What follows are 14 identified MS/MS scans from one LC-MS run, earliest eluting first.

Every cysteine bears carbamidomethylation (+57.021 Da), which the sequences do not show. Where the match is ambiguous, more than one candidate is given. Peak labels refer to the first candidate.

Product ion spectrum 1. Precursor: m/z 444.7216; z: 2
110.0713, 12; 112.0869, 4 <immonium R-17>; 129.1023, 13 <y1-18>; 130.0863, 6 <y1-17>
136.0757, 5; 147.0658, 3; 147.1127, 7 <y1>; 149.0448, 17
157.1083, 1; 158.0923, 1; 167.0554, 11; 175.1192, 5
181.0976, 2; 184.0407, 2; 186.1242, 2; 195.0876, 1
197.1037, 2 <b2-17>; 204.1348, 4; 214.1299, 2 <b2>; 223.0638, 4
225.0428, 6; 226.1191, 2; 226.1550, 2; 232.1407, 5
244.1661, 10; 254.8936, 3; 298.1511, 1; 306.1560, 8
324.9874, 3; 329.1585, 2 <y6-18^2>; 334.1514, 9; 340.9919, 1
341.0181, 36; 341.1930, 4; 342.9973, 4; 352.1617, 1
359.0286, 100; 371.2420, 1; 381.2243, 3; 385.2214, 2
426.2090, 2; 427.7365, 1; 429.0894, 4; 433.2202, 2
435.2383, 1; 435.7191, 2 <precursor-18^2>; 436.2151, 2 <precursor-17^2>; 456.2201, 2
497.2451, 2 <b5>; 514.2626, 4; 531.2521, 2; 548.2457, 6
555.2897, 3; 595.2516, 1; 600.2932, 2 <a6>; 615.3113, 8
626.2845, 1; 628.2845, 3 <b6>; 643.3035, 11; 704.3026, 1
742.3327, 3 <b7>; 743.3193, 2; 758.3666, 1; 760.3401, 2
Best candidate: GRPEGMNK - 90%
Chemical formula: C35H61N13O12S
Mass error: +0.4 ppm
Backbone bonds with an ion: 4 of 7
Measured neutral mass: 887.429 Da

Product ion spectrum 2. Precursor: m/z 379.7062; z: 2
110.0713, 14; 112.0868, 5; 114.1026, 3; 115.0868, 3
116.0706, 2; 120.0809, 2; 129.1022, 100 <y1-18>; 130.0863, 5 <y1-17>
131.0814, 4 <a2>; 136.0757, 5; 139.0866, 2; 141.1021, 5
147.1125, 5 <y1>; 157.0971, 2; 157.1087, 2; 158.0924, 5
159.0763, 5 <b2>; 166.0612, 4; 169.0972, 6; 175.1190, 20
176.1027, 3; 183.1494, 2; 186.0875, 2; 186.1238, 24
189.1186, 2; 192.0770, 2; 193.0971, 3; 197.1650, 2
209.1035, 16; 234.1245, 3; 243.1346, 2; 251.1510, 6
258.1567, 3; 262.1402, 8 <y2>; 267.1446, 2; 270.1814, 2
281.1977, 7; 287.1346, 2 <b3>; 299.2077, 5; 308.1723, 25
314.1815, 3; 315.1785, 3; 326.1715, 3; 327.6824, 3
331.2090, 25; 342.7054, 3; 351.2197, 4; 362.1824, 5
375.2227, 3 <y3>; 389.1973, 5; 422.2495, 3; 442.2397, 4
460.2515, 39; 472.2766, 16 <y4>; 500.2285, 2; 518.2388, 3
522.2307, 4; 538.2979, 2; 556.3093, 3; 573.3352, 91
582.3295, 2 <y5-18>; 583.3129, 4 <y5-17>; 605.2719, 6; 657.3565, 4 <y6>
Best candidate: TGQPLDK - 90%
Chemical formula: C32H55N9O12
Mass error: +1.1 ppm
Backbone bonds with an ion: 6 of 6
Measured neutral mass: 757.398 Da

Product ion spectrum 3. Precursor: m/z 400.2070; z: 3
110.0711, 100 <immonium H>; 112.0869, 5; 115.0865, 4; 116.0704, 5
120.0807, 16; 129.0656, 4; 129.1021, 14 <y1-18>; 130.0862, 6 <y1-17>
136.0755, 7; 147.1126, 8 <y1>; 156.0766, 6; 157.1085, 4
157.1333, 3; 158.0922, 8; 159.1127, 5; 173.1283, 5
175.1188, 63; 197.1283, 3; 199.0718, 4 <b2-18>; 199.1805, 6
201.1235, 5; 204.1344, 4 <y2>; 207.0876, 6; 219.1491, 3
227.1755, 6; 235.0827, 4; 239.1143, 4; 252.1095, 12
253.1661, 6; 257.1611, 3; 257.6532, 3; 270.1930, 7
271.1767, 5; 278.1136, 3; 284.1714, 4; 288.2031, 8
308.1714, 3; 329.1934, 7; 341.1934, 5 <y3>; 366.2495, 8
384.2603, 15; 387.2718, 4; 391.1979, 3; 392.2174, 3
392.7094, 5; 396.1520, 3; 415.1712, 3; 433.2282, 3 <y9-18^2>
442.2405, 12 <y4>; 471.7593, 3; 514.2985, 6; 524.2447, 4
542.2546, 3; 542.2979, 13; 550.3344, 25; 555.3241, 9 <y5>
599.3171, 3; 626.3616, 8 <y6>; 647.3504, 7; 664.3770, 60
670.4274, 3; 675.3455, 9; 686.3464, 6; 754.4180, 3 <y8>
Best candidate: ESVEGAAITHGK - 99%
Chemical formula: C50H83N15O19
Mass error: +0.2 ppm
Backbone bonds with an ion: 7 of 11
Measured neutral mass: 1197.599 Da

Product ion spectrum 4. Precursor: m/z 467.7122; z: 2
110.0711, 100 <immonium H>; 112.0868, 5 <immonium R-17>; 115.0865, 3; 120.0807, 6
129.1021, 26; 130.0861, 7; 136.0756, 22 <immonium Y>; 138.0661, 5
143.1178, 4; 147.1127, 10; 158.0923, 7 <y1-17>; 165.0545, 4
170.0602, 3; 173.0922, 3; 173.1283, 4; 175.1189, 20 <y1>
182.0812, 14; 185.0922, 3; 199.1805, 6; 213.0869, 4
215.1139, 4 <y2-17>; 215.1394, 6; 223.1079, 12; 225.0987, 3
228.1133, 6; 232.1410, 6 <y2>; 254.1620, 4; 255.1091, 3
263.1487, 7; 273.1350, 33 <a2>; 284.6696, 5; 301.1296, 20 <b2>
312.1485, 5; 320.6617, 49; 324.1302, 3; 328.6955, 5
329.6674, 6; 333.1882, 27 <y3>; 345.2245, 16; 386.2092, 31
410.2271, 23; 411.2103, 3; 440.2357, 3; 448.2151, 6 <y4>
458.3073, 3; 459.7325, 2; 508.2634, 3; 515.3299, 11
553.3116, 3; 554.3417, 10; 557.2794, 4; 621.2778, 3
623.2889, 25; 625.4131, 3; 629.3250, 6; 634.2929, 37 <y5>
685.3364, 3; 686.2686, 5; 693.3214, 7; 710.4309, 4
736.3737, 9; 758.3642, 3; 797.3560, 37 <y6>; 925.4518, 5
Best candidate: HYWDTGR - 99%
Chemical formula: C42H55N13O12
Mass error: +0.6 ppm
Backbone bonds with an ion: 6 of 6
Measured neutral mass: 933.410 Da

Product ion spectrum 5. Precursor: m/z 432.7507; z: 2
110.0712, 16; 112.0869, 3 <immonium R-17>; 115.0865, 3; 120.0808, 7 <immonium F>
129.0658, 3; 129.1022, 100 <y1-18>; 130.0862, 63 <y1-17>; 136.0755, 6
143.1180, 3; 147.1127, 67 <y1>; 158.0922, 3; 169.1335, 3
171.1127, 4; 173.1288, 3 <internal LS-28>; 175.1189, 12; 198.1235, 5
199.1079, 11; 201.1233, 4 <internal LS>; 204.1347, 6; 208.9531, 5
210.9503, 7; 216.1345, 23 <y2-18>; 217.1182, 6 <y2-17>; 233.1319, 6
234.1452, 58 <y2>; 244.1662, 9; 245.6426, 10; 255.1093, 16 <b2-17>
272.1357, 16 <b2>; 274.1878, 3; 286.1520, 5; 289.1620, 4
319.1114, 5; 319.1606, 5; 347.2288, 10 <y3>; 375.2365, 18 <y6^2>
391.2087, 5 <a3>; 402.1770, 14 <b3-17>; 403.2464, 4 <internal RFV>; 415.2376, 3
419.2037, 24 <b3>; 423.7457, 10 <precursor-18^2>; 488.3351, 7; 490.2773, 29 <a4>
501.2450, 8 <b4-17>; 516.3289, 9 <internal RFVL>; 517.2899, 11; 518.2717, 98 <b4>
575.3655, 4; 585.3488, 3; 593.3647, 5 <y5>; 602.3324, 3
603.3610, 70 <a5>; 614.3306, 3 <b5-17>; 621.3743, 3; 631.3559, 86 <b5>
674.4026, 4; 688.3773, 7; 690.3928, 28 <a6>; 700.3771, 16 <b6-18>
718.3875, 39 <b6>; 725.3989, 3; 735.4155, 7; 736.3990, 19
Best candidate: DRFVLSK - 99%
Chemical formula: C39H65N11O11
Mass error: +0.4 ppm
Backbone bonds with an ion: 6 of 6
Measured neutral mass: 863.487 Da

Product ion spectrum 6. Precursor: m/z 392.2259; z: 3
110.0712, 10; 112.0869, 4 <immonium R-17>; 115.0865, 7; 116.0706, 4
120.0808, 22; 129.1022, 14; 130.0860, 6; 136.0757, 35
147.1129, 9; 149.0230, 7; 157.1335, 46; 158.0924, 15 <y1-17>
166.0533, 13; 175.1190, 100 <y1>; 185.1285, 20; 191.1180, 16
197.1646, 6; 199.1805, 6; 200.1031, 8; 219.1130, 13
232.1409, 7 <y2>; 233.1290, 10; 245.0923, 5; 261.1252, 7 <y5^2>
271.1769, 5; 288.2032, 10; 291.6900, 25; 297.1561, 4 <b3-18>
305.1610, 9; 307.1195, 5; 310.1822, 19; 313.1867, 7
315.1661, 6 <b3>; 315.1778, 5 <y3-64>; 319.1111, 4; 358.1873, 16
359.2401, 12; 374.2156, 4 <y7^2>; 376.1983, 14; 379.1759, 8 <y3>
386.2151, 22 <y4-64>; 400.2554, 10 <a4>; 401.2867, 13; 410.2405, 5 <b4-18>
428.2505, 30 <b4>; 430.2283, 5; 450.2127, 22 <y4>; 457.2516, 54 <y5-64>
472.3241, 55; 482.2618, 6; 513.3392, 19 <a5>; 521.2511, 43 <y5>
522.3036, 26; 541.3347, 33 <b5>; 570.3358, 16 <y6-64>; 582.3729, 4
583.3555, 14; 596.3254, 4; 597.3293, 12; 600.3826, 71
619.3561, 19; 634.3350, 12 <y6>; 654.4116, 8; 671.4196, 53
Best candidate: KADIIIAAM[+15.9949]GR - 99%
Chemical formula: C50H91N15O15S
Mass error: +1.6 ppm
Backbone bonds with an ion: 8 of 10
Measured neutral mass: 1173.656 Da

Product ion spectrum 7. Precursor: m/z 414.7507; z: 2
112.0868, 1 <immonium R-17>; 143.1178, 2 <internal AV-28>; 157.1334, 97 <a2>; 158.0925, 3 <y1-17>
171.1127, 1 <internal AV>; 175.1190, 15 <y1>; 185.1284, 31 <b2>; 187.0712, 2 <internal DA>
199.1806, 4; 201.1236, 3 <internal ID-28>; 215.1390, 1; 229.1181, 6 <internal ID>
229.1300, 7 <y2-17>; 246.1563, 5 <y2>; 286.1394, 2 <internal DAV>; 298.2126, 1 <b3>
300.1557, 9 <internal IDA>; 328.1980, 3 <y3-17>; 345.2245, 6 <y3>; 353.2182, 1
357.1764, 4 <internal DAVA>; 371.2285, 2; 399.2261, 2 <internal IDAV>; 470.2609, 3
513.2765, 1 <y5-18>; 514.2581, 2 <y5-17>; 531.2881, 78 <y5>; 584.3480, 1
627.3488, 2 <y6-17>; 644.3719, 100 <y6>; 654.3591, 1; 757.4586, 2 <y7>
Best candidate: AIIDAVAR - 99%
Chemical formula: C36H65N11O11
Mass error: +0.4 ppm
Backbone bonds with an ion: 6 of 7
Measured neutral mass: 827.487 Da

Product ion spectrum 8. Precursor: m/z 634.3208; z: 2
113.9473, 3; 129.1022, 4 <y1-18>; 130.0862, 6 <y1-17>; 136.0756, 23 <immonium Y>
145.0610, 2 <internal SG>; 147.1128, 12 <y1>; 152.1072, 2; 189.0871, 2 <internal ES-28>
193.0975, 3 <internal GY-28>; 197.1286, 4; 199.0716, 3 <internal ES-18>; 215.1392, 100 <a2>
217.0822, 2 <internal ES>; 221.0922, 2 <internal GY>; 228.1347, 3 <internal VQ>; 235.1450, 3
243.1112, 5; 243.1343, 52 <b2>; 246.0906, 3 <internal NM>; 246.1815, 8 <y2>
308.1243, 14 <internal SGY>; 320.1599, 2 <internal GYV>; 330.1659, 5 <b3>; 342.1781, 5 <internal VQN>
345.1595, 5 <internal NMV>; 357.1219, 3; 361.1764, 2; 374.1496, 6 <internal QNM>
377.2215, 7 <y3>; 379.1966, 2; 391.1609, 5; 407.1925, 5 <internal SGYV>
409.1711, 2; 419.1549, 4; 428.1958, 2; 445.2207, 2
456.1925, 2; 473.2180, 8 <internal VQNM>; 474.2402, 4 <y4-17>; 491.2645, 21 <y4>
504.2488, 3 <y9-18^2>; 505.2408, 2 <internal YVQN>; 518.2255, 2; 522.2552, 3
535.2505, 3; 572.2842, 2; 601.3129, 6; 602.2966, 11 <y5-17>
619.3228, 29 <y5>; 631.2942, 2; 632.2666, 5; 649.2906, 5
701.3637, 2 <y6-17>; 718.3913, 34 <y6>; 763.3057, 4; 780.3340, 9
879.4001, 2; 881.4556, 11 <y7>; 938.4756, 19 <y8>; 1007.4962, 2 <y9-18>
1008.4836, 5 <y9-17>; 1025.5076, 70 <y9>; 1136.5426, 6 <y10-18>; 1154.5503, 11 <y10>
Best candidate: LESGYVQNMVK - 99%
Chemical formula: C55H90N14O18S
Mass error: -0.6 ppm
Backbone bonds with an ion: 10 of 10
Measured neutral mass: 1266.627 Da

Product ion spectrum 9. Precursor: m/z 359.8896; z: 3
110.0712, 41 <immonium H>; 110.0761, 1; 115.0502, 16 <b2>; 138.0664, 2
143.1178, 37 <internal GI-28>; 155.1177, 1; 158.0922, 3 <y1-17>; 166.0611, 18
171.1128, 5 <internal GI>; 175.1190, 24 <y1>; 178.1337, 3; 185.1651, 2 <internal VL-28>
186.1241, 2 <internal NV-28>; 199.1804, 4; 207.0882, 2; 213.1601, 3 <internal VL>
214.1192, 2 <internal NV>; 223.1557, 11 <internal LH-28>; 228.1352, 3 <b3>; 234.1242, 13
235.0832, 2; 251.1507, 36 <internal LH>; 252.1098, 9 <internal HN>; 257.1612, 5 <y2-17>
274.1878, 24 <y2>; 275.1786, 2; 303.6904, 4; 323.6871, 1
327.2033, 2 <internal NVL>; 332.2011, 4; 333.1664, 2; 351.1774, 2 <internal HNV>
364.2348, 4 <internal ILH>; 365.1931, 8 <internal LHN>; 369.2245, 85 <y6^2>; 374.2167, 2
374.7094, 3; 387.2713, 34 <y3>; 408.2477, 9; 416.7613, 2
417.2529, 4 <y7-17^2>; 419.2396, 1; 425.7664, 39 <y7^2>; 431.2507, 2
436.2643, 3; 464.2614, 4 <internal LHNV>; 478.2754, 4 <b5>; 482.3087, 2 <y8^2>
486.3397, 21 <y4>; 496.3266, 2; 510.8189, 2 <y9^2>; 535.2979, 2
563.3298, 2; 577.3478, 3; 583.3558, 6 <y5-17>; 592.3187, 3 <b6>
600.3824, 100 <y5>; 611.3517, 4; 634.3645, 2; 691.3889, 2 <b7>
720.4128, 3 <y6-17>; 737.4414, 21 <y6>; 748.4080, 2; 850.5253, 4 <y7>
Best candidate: GGILHNVLVR - 99%
Chemical formula: C48H84N16O12
Mass error: +1.4 ppm
Backbone bonds with an ion: 9 of 9
Measured neutral mass: 1076.647 Da

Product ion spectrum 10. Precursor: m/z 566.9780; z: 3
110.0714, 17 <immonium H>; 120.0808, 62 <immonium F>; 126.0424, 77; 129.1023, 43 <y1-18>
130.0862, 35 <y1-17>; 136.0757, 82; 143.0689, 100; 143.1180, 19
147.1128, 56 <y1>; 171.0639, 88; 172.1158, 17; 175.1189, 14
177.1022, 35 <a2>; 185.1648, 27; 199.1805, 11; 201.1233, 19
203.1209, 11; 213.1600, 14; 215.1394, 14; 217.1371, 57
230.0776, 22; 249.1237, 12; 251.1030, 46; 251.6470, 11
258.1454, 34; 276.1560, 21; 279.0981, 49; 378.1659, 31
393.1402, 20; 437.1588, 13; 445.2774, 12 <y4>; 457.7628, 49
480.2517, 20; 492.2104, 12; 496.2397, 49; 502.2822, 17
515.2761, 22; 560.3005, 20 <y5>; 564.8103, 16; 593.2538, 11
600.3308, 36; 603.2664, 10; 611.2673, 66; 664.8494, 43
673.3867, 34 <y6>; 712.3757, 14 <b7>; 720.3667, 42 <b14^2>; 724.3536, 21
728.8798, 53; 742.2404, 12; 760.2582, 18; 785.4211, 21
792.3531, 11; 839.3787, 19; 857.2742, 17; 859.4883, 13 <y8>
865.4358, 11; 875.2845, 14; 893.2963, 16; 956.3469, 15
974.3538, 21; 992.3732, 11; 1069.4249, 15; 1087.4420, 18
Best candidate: GFVTHGIQSVLDQGIK - 90%
Chemical formula: C76H123N21O23
Mass error: +1.2 ppm
Backbone bonds with an ion: 7 of 15
Measured neutral mass: 1697.912 Da

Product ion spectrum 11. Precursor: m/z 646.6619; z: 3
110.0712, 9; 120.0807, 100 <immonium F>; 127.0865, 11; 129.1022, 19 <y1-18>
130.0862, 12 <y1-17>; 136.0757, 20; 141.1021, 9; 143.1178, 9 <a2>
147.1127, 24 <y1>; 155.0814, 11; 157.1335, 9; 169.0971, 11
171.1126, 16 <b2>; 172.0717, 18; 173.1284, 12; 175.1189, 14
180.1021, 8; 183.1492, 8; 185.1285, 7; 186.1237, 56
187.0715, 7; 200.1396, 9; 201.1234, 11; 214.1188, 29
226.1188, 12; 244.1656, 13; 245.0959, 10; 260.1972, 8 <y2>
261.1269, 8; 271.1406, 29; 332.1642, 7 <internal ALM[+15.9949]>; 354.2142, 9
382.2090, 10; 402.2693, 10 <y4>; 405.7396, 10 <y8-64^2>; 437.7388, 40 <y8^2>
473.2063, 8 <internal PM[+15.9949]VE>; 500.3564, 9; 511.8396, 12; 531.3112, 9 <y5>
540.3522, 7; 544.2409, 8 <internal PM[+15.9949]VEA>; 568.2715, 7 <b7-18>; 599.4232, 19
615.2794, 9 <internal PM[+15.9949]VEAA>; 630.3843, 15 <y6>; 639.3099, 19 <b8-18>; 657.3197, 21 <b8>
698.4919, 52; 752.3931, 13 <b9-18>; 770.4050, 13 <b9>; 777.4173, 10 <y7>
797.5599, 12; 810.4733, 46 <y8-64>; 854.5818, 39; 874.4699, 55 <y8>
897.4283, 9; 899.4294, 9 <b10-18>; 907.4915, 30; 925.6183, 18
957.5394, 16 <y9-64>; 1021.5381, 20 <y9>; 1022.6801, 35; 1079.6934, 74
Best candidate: LGEGTGAALM[+15.9949]FPM[+15.9949]VEAALK - 99%
Chemical formula: C85H140N20O27S2
Mass error: +0.0 ppm
Backbone bonds with an ion: 11 of 18
Measured neutral mass: 1936.964 Da
Another precursor seems to contribute: NVGPAGVVVVIIR [z=2] - 175.1189 is y1, 214.1188 is b2, 271.1406 is b3, 500.3564 is y4, 599.4232 is y5, 698.4919 is y6, 797.5599 is y7, 854.5818 is y8, 925.6183 is y9, 1079.6934 is y11

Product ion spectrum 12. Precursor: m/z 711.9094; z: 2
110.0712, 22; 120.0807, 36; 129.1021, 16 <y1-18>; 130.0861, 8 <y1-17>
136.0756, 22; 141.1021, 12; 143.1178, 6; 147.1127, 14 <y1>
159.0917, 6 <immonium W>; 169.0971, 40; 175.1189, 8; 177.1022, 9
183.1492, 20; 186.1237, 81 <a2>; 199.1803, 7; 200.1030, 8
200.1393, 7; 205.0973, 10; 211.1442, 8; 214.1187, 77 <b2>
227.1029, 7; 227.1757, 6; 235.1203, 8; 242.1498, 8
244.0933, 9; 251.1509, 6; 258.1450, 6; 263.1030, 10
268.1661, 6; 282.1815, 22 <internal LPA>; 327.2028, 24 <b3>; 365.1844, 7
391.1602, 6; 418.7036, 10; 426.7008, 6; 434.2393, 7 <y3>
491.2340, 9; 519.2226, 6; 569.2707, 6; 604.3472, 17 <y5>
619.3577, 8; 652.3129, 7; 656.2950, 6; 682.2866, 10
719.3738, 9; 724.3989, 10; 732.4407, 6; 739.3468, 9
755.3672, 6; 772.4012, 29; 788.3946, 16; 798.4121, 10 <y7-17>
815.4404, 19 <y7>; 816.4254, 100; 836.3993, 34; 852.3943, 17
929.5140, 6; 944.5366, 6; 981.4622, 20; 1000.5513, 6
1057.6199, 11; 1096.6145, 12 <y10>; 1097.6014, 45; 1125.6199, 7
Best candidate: NVLPAIPNGLWTK - 99%
Chemical formula: C67H107N17O17
Mass error: +0.8 ppm
Backbone bonds with an ion: 6 of 12
Measured neutral mass: 1421.804 Da
Another precursor seems to contribute: AQTM[+15.9949]AYFDQLIPSGMVM[+15.9949]AK [z=3] - 200.1030 is b2, 365.1844 is y3, 519.2226 is b5, 652.3129 is y6, 682.2866 is b6, 739.3468 is y7, 836.3993 is y8

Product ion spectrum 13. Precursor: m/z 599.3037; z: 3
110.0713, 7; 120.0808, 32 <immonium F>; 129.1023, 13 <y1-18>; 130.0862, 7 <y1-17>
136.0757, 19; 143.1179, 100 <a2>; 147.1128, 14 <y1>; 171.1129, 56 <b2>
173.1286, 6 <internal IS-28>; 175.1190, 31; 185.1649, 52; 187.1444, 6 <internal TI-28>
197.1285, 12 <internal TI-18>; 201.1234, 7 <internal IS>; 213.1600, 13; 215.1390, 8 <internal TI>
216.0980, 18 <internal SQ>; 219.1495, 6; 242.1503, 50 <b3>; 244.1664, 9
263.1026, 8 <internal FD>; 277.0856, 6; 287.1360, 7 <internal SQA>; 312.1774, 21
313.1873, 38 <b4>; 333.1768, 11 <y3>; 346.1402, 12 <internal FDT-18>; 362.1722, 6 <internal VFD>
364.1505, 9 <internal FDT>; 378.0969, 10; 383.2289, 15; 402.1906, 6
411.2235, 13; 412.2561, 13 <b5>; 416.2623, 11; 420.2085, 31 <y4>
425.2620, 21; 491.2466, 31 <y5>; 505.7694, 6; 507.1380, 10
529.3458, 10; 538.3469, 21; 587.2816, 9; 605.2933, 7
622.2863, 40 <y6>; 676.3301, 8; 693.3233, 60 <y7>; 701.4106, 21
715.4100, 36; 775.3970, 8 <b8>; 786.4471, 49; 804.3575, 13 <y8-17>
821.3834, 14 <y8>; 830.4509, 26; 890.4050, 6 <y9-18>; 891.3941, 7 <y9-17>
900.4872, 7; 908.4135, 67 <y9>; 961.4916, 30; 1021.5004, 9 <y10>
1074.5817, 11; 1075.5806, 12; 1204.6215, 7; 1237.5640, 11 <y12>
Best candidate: AVAAVFDTISQAMASGEK - 99%
Chemical formula: C77H126N20O27S
Mass error: +3.9 ppm
Backbone bonds with an ion: 14 of 17
Measured neutral mass: 1794.889 Da
Another precursor seems to contribute: IVDDM[+15.9949]ELMEYLIHR [z=3] - 175.1190 is y1, 213.1600 is b2, 312.1774 is y2, 425.2620 is y3, 538.3469 is y4, 701.4106 is y5, 830.4509 is y6, 961.4916 is y7, 1074.5817 is y8

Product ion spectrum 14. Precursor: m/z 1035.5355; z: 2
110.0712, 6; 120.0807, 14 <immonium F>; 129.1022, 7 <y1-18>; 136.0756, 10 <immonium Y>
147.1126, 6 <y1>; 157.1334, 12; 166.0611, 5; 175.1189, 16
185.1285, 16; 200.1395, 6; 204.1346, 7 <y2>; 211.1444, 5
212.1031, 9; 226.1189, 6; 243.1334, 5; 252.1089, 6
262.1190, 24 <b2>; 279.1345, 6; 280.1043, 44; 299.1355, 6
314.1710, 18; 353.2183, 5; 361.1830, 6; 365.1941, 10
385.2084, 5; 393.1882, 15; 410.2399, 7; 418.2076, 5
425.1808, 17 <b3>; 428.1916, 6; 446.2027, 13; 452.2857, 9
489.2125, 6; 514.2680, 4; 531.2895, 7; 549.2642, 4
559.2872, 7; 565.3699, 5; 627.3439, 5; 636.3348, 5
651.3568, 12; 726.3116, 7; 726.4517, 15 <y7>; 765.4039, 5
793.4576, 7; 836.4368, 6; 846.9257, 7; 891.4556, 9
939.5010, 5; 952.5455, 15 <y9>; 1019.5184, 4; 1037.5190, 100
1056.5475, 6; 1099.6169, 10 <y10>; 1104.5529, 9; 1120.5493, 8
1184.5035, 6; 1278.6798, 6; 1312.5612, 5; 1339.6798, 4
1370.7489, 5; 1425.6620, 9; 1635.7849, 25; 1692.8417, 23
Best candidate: FNYLYGNVFPEPQALIGK - 90%
Chemical formula: C100H144N22O26
Mass error: -2.8 ppm
Backbone bonds with an ion: 7 of 17
Measured neutral mass: 2069.056 Da

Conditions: Origin (species): Dehalobacter restrictus. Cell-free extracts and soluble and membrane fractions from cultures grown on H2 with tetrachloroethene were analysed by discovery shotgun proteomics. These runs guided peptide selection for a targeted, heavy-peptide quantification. Proteins were cut into peptides with trypsin. These are HCD spectra acquired on Orbitrap Exploris 480.